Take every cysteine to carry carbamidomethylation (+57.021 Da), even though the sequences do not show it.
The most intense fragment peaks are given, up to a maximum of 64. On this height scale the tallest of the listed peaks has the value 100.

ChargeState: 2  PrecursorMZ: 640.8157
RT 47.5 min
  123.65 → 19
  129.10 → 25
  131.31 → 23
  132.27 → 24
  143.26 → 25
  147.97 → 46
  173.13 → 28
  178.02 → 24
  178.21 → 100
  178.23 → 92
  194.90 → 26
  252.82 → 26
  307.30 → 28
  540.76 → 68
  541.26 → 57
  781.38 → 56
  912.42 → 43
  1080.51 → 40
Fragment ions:
m/z 173.13: a2
m/z 540.76: y8²⁺
m/z 781.38: y5
m/z 912.42: y6
m/z 1080.51: y8
Possible peptides: {"LSPAMGCK[GG]FR": 0.90}
PTMs: a diglycine remnant of ubiquitin on K8; Formula: C54H89N17O15S2; Calculated monoisotopic mass: 1279.6165 Da; Explained intensity: 31%; Backbone bonds with an ion: 3 of 9; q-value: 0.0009; Protein: Fibronectin type-III domain-containing protein 3A (FNDC3A, Q9Y2H6); Position in protein: 433-442; Protein's organism: Homo sapiens; Residues whose order the peaks leave open: L1-S2, P3-A4, G6-R10

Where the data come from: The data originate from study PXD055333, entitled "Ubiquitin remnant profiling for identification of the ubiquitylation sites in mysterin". Organism of origin: Homo sapiens. Cleavage enzyme: trypsin. Instrument: Orbitrap Fusion Lumos (fragmentation by HCD).